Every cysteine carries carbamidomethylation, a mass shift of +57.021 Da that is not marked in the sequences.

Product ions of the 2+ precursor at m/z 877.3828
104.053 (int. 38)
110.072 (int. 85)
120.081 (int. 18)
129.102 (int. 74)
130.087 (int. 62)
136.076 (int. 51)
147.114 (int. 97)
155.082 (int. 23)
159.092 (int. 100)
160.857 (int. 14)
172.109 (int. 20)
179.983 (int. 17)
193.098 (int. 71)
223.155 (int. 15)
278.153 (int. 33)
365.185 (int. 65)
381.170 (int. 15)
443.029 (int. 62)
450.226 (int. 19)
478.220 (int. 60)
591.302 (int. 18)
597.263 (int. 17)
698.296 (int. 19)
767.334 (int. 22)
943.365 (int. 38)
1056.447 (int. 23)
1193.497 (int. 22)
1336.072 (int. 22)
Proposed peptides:
1. GYPGWHIECSAMSMK 0.99
Modifications: only the fixed ones
Theoretical neutral mass: 1752.7422 Da
Mass error: +5.0 ppm
Explained intensity: 82%
Bond coverage: 7 of 14
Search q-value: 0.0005
Residues the ladder does not order: G1-Y2, P3-W5, E8-M12
Assignments:
- 104.053: imm(M)
- 110.072: imm(H)
- 129.102: y1-H2O
- 130.087: y1-NH3
- 136.076: imm(Y)
- 147.114: y1
- 155.082: int(PG)
- 159.092: imm(W)
- 193.098: a2
- 278.153: y2
- 365.185: y3
- 478.220: y4-H2O
- 591.302: int(PGWHI)
- 597.263: y10²⁺
- 698.296: b6
- 767.334: y13²⁺
- 943.365: y8
- 1056.447: y9
- 1193.497: y10

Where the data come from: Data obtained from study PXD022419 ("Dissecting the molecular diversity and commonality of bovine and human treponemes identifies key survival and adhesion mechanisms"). Sample conditions: material: cell pellet. Proteins were cut into peptides with trypsin. Recorded on Q Exactive.